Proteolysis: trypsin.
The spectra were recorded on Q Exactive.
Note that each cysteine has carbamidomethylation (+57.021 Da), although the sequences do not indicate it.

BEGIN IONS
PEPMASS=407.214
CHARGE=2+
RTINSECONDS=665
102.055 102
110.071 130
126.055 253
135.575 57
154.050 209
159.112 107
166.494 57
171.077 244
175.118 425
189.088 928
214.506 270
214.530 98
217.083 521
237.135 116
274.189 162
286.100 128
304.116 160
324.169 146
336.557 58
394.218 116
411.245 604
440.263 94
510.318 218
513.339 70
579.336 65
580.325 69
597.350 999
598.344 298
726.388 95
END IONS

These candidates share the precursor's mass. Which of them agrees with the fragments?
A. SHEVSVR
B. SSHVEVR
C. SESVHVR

Option C. Matched b and y ions: 3 for A, 3 for B and 8 for C.

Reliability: very strong
Peaks accounted for: 102.06 -> imm E, 110.07 -> imm H, 175.12 -> y1, 189.09 -> a2, 217.08 -> b2, 237.14 -> int VH, 274.19 -> y2, 304.12 -> b3, 324.17 -> int SVH, 394.22 -> y3-NH3, 411.25 -> y3, 510.32 -> y4, 579.34 -> y5-H2O, 580.33 -> y5-NH3, 597.35 -> y5, 726.39 -> y6